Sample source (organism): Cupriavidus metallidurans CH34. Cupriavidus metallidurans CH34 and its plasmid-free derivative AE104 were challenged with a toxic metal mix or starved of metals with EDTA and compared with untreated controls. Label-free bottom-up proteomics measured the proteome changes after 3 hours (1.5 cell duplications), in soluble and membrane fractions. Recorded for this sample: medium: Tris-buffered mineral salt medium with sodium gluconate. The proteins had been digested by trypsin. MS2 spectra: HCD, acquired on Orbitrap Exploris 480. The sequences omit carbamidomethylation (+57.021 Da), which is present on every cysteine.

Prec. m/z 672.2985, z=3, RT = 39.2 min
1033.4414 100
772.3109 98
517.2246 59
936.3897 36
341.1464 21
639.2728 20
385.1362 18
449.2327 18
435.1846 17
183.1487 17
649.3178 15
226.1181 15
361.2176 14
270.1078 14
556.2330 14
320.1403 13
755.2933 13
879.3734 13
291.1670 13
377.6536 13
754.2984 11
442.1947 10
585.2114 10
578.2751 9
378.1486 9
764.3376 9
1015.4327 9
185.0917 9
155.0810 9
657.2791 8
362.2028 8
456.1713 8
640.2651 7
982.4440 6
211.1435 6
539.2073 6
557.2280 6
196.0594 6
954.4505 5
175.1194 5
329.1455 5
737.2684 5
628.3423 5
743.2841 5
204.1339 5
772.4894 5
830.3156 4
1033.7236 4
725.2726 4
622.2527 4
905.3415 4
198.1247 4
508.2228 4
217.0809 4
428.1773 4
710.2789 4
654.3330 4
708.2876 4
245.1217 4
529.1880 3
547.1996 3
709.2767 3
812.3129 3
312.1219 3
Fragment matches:
155.0810 → internal PG
183.1487 → internal PL-CO
198.1247 → a2
204.1339 → y2
211.1435 → internal PL
217.0809 → internal DT
226.1181 → b2
270.1078 → internal PGD
291.1670 → y3
341.1464 → b3
362.2028 → y4
385.1362 → internal PGDD
428.1773 → internal NTDP
442.1947 → b4
449.2327 → y5
456.1713 → internal PGDDA
508.2228 → y11-H2O++
517.2246 → y11++
539.2073 → b5-NH3
556.2330 → b5
578.2751 → y6
585.2114 → internal PGDDAE
639.2728 → b6-H2O
640.2651 → b6-NH3
649.3178 → y7
657.2791 → b6
754.2984 → b7-H2O
755.2933 → b7-NH3
764.3376 → y8
772.3109 → b7
879.3734 → y9
936.3897 → y10
954.4505 → a9
982.4440 → b9
1015.4327 → y11-H2O
1033.4414 → y11
ID: PQDTNTDPLPGDDAESASGK [0.99]
Mods: none; Molecular formula: C81H127N23O37; Theoretical neutral mass: 2013.8763 Da; Precursor error: -1.3 ppm; From protein: tRNA (guanine-N(7)-)-methyltransferase (trmB, Q1LJU9); Position in protein: 3-22; Taxon: Cupriavidus metallidurans; Observed mass: 2013.874 Da; Peptide ends: one end was not made by the enzyme